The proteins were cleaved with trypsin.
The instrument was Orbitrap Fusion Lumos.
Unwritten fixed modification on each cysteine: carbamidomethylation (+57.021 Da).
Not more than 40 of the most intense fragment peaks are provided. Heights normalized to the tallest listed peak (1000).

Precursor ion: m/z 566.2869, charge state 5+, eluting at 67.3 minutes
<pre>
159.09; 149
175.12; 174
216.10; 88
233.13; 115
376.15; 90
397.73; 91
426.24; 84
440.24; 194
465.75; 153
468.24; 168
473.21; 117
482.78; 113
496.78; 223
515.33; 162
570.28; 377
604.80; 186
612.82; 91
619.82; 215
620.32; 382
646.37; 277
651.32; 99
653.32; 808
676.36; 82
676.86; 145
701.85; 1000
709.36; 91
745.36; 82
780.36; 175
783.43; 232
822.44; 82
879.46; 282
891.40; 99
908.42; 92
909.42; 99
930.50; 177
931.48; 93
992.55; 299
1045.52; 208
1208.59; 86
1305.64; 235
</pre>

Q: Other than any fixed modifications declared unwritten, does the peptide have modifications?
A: No modifications to list.

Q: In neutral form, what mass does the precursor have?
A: 2826.398 Da; that is (m/z − 1.00728) times 5.

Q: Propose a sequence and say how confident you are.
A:
1) KLHENTIGVMTNSPPYDFHMLNLR (confidence 99%)

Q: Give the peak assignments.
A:
* 175.12 = y1+
* 515.33 = y4+
* 646.37 = y5+
* 783.43 = y6+
* 930.50 = y7+
* 465.75 = y7++
* 1045.52 = y8+
* 1208.59 = y9+
* 604.80 = y9++
* 1305.64 = y10+
* 653.32 = y10++
* 701.85 = y11++
* 468.24 = y11+++
* 745.36 = y12++
* 992.55 = b9+
* 496.78 = b9++
* 612.82 = b11++
* 909.42 = y15-H2O++
* 216.10 = int NT
* 376.15 = int PYD

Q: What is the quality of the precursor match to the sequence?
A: Error in ppm: +1.3 (calculated m/z 566.2862).

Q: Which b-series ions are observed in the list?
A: b9 and b11.

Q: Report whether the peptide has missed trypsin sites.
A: After K1; 1 in total.